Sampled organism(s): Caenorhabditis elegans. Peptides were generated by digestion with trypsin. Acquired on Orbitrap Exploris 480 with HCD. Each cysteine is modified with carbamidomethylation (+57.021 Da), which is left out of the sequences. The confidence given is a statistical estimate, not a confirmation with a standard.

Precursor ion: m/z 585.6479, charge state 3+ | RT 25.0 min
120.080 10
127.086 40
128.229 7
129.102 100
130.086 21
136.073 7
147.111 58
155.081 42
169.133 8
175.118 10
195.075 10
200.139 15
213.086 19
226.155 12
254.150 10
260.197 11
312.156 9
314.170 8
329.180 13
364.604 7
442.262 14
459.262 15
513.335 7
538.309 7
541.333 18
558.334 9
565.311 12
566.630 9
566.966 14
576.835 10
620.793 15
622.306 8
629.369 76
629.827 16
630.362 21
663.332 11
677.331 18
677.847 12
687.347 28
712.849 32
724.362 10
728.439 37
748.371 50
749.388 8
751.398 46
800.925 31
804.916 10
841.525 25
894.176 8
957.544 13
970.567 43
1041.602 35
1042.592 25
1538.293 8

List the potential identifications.
* GPVKDEAREEELAALK (0.99)

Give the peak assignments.
127.086	a(2)
129.102	y(1)-18
130.086	y(1)-17
147.111	y(1)
155.081	b(2)
226.155	a(3)
254.150	b(3)
260.197	y(2)
314.170	int ELA
565.311	y(10)^2
620.793	b(11)^2
629.827	y(11)^2
677.331	b(12)^2
687.347	y(12)^2
712.849	b(13)^2
748.371	b(14)^2
751.398	y(13)^2
800.925	y(14)^2
804.916	b(15)^2

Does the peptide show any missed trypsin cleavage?
After K4 and R8; 2 in total.